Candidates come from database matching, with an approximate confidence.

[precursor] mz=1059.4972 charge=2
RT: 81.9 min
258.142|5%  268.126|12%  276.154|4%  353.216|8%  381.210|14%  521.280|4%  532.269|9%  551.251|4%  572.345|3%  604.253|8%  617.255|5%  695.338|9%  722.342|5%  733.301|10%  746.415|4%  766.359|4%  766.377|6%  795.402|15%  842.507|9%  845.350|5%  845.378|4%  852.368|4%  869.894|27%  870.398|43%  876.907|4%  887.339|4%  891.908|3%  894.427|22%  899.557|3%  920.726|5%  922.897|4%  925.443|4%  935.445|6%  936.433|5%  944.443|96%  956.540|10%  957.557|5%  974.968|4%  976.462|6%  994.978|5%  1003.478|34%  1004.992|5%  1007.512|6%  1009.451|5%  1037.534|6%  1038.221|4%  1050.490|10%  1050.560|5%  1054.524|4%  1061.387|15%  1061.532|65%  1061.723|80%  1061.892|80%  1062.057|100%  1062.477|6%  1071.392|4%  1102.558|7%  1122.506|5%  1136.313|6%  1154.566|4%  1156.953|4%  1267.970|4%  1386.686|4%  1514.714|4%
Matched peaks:
- y2+ +EK, 276.154
- y6+, 795.402
- y8+ +LE, 1037.534
- y12+, 1514.714
- y15++ +PFE, 944.443
- b5+, 604.253
- b6+ +E, 733.301
- y2-H2O+, 258.142
- y15-H2O++, 935.445
- prec-H2O++, 1050.490
Match: TEPFEENSFLEQFMIEK
Estimated confidence: fairly confident, 90%
Mods: none
Formula: C96H140N20O32S
Backbone bonds with an ion: 6 of 16
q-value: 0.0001
Taxon: Homo sapiens
Order not shown by the fragments: T1-E2, P3-E5, N7-F9, L10-E11, Q12-I15, E16-K17

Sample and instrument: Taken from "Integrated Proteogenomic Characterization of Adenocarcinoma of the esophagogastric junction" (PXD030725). The sample derives from Homo sapiens. Sample conditions: material: esophagogastric junction tissue. The proteins were cleaved with trypsin. Analysis was carried out on autoflex.